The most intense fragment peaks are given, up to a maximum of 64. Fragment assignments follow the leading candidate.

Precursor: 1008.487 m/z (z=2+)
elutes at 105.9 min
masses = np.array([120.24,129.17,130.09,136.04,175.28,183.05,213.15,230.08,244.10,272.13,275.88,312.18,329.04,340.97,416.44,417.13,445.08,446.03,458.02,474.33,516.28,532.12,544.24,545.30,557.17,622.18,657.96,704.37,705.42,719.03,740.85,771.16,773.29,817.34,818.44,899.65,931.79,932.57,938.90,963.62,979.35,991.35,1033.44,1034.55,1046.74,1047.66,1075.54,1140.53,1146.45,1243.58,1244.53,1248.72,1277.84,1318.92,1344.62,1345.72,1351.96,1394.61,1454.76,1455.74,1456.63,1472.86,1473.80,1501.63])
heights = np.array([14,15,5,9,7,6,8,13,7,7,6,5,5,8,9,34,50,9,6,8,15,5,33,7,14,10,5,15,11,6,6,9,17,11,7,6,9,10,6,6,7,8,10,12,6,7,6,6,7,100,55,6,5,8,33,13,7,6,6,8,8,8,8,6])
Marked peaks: y5 at 557.17, y6 at 704.37, y7 at 817.34, y8 at 932.57, y9 at 1033.44, y10 at 1146.45, y11 at 1243.58, y11 2+ at 622.18, y12 at 1344.62, y13 at 1472.86, b2 at 183.05, b4 at 445.08, b5 at 544.24, b7 at 773.29, y13-H2O at 1454.76, y13-NH3 at 1455.74, a4 at 417.13, a5 at 516.28, b4 13C at 446.03, b5 13C at 545.30, y7 13C at 818.44, y11 13C at 1244.53, y12 13C at 1345.72, y13-NH3 13C at 1456.63, y13 13C at 1473.80
Peptide call: (-17.03)-QADFVQTPITDIFGGHMR
Estimated confidence: very high, 99%
Backbone bonds with an ion: 11 of 17; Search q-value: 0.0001; Precursor neutral mass: 2014.959 Da; Stretches of unproven order: Q1-A2, D3-F4, G14-R18

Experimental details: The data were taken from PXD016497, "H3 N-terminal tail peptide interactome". The sample under study is from Xenopus laevis. The study asks why the histone variant H3.3, and in particular its serine 31, is required for Xenopus gastrulation. Biotinylated H3.3 N-terminal tail peptides (wild type, S31A, phospho-mimic S31D) were used as baits in pull-downs from interphase or mitotic Xenopus egg extracts to identify proteins attracted or repelled by the S31 change. Proteolysis was carried out with trypsin. Peptides were fragmented with HCD and the spectra were recorded on Orbitrap Fusion. MS2 resolution: low (0.5 m/z tolerance).